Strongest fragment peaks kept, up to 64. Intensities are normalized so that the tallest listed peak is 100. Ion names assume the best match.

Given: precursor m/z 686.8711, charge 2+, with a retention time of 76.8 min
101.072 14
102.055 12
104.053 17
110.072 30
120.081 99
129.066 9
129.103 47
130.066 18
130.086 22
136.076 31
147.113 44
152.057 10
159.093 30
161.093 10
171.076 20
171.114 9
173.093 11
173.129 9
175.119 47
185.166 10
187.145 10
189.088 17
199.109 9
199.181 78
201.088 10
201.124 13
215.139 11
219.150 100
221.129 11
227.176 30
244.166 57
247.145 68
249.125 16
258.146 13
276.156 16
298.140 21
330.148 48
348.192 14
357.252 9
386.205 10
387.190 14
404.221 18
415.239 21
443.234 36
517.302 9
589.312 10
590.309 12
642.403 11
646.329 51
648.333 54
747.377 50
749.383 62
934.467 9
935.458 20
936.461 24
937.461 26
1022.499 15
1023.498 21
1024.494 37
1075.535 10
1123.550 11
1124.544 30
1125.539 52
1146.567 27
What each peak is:
147.113,y1 +K
276.156,y2 +E
404.221,y3 +Q
517.302,y4 +I
1075.535,y9
1146.567,y10 +A
227.176,b2 +II
129.103,y1-18
130.086,y1-17
258.146,y2-18
386.205,y3-18
387.190,y3-17
199.181,a2
101.072,imm(Q)
102.055,imm(E)
Putative peptide: IIADNSELIQEK (99%)
Precursor mass error: +2.2 ppm
Intensity explained: 22%
Backbone bonds with an ion: 6 of 11
Protein: Uncharacterized protein F15A4.10 (F15A4.10, O17811)
Location: 8-19
Precursor neutral mass: 1371.728 Da
Stretches of unproven order: D4-L8

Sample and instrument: Species listed for the study: Caenorhabditis elegans and Homo sapiens. The enzyme used for digestion was trypsin. Acquired on Q Exactive HF with HCD.